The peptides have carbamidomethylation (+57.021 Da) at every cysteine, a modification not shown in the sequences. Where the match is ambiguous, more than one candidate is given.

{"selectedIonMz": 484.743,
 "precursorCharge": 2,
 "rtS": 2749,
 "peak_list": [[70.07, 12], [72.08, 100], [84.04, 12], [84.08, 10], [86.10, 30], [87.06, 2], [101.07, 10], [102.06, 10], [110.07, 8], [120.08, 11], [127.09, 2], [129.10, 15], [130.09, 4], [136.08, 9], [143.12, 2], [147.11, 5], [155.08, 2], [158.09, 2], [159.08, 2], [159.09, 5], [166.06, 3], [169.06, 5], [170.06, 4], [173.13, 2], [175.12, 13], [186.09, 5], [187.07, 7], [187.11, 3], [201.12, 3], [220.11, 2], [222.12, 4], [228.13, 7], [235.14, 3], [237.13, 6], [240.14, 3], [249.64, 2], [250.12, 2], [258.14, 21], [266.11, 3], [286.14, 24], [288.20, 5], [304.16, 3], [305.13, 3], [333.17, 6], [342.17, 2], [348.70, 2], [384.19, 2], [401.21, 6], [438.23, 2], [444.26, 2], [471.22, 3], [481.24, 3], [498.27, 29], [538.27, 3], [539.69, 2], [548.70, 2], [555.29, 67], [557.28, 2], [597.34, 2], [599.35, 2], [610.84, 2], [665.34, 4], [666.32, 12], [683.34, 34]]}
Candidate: [Formyl]-SAVQGPPER
ID confidence: 70%
Competing matches: S[Formyl]AVQGPPER 15%
Too few site-determining ions to place the modification firmly.
Observed mass: 967.471 Da
Peak assignments for the leading candidate: 72.08 Imm-V, 555.29 y5, 683.34 y6, 498.27 y4, 286.14 b3, 258.14 a3, 175.12 y1, 84.04 Imm-E-H2O, 70.07 Imm-P, 666.32 y6-NH3, 102.06 Imm-E, 101.07 Imm-Q, 187.07 b2, 228.13 int(VQ), 401.21 y3, 333.17 y6-H2O++, 169.06 b2-H2O, 186.09 int(QG), 538.27 y5-NH3, 471.22 b5, 304.16 y2, 481.24 y4-NH3, 158.09 y1-NH3, 159.08 a2, 249.64 y4++, 155.08 int(GP), 127.09 int(GP-CO), 384.19 y3-NH3

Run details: The sample was taken from Homo sapiens. Recorded for this sample: material: wound fluid; clinical group: fingertip amputation wound; treatment: silicone finger cap. Digestion enzyme: trypsin. Acquired on Q Exactive HF.